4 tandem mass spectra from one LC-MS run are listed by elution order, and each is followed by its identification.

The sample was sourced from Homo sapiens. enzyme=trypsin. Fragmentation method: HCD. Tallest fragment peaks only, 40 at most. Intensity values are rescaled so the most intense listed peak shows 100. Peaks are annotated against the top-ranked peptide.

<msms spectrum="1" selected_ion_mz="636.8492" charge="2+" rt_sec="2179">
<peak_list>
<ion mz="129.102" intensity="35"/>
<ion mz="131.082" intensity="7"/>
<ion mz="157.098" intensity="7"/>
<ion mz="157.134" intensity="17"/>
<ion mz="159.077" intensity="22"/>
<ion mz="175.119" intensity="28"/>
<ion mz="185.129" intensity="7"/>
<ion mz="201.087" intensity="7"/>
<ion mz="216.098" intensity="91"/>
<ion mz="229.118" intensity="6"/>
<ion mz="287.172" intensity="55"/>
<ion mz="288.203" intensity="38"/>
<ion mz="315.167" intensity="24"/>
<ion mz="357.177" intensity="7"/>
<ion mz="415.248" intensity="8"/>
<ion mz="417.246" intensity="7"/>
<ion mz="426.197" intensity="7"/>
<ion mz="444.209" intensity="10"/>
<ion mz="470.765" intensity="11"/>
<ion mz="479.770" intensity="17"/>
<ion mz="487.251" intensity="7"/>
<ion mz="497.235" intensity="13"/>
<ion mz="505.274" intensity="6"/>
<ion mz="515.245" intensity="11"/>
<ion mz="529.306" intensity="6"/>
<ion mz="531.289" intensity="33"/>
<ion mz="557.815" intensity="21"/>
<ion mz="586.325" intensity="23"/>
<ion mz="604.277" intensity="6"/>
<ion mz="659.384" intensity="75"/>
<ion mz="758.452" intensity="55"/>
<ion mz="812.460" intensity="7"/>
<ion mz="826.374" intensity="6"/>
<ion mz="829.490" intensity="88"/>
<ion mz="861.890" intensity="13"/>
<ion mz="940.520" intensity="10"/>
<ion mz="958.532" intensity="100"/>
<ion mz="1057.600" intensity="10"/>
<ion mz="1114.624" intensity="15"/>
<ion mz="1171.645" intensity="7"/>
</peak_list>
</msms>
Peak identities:
mz,ion
129.10,int GV-CO
131.08,a2
157.10,int GV
159.08,b2
175.12,y1
201.09,int EA
216.10,b3
229.12,int VE
287.17,a4
288.20,y2
315.17,b4
357.18,int NEL
415.25,y7++
417.25,y3
426.20,b5-H2O
444.21,b5
470.77,y8-H2O++
479.77,y8++
487.25,a6
497.24,b6-H2O
515.25,b6
529.31,y9++
531.29,y4
557.82,y10++
586.33,y11++
659.38,y5
758.45,y6
812.46,y7-NH3
829.49,y7
940.52,y8-H2O
958.53,y8
1057.60,y9
1114.62,y10
1171.65,y11
Best match: TGGVEAVKNELR, confident, 99%

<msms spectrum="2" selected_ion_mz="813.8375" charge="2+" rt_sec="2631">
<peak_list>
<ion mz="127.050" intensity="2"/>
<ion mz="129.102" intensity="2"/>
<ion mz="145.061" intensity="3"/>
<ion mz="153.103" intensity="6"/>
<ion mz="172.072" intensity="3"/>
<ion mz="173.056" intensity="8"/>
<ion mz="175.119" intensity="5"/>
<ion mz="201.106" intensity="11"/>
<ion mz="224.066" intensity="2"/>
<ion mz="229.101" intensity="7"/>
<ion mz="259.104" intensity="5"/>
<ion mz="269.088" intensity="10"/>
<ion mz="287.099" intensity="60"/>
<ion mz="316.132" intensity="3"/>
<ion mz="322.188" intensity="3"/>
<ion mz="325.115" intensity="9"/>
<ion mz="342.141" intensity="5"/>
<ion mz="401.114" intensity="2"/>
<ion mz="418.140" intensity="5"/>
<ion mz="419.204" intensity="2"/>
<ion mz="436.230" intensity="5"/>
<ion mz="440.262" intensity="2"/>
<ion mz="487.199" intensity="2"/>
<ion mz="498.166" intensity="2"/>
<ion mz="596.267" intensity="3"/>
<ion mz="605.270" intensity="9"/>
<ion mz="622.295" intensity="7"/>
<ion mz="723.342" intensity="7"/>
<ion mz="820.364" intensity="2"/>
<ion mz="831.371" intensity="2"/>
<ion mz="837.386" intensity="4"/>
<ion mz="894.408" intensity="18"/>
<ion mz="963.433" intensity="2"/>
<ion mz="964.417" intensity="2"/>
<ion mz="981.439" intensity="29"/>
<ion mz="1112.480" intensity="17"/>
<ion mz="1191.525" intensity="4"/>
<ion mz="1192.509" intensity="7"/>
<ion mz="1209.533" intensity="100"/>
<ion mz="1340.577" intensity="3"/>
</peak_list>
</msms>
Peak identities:
mz,ion
145.06,a2
172.07,int GN
173.06,b2
175.12,y1
201.11,int MP-CO
229.10,int MP
259.10,a3
269.09,b3-H2O
287.10,b3
316.13,int PMS
322.19,y2
401.11,b4-NH3
418.14,b4
436.23,y3
487.20,int PMSGN
498.17,b5-NH3
596.27,y11-H2O++
605.27,y11++
622.30,y5
723.34,y6
820.36,y7-NH3
837.39,y7
894.41,y8
963.43,y9-H2O
964.42,y9-NH3
981.44,y9
1112.48,y10
1191.53,y11-H2O
1192.51,y11-NH3
1209.53,y11
1340.58,y12
Best match: N(+0.98)GNMPMSGNTGENFR, fairly confident, 85%; alternatively NGN(+0.98)MPMSGNTGENFR, doubtful, 15%
The peaks do not settle the modification site.

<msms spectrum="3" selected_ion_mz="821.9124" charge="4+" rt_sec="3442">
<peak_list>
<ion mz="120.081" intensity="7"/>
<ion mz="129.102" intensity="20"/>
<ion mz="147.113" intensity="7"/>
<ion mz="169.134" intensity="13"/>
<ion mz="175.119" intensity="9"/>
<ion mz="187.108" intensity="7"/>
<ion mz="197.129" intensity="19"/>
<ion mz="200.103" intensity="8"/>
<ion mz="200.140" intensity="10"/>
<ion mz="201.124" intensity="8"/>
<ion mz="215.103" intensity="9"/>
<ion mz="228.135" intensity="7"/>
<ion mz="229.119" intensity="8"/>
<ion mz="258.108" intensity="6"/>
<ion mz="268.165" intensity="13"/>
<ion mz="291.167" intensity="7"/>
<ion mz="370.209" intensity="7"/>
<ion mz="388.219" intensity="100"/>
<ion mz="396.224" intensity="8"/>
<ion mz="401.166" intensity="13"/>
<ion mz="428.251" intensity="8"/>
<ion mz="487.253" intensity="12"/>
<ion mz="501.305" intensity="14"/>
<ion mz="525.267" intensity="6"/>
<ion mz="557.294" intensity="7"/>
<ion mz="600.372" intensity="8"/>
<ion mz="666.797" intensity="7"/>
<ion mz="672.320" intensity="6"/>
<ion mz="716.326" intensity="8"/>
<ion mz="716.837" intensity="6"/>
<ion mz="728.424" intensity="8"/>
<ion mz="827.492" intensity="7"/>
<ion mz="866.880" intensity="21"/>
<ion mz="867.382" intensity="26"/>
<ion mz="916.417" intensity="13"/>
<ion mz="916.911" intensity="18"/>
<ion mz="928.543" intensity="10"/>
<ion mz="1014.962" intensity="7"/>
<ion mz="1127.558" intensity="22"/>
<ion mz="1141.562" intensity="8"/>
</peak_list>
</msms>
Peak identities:
mz,ion
129.10,y1-H2O
147.11,y1
169.13,int VP-CO
187.11,int DV-CO
197.13,int VP
200.10,int AQ
200.14,b2
201.12,int TV
215.10,int DV
228.14,int VQ
229.12,int LD
258.11,int QE
268.17,int PVA
291.17,y3
370.21,y4-H2O
388.22,y4
396.22,int PVAQ
401.17,int DVAD
428.25,b4
501.31,y5
525.27,int PVAQE
557.29,b5
600.37,y6
666.80,b13++
672.32,b6
728.42,y7
827.49,y8
866.88,b17++
867.38,b17++ 13C
916.42,b18++
916.91,b18++ 13C
928.54,y9
Best match: AKLDEDSGKADSDVADDVPVAQETVQVIPGSK selected as M+1, fairly confident, 90%

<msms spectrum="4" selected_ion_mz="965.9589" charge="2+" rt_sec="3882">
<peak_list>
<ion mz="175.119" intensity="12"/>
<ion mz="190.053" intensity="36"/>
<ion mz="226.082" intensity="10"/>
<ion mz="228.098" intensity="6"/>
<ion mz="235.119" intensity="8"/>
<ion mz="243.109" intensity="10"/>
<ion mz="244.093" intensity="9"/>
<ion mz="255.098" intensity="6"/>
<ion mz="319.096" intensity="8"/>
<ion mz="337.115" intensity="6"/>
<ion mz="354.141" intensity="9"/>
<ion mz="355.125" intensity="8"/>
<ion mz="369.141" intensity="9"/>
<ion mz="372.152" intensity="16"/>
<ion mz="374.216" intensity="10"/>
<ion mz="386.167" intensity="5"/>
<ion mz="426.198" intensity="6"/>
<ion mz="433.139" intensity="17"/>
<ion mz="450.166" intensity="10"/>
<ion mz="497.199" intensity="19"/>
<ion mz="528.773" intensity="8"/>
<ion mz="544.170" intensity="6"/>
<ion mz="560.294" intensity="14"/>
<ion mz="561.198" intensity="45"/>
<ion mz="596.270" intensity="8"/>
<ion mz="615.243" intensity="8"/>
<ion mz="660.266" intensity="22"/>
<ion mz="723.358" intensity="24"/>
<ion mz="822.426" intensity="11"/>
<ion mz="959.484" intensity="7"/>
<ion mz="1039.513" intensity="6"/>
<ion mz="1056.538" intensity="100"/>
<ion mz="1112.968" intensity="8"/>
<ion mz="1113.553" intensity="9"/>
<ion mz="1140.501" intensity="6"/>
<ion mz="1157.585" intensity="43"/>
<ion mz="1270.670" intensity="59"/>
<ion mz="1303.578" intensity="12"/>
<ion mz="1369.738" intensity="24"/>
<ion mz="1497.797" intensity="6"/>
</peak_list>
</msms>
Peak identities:
mz,ion
175.12,y1
226.08,int EN-H2O
235.12,int PH
243.11,int NQ
244.09,int EN
354.14,int ENQ-H2O
372.15,int ENQ
374.22,y3
528.77,y8++
560.29,y4
723.36,y5
822.43,y6
959.48,y7
1039.51,y8-NH3
1056.54,y8
1157.59,y9
1270.67,y10
1369.74,y11
1497.80,y12
Best match: (+43.01)-M(+15.99)ENQVLTPHVYWAQR, fairly confident, 90%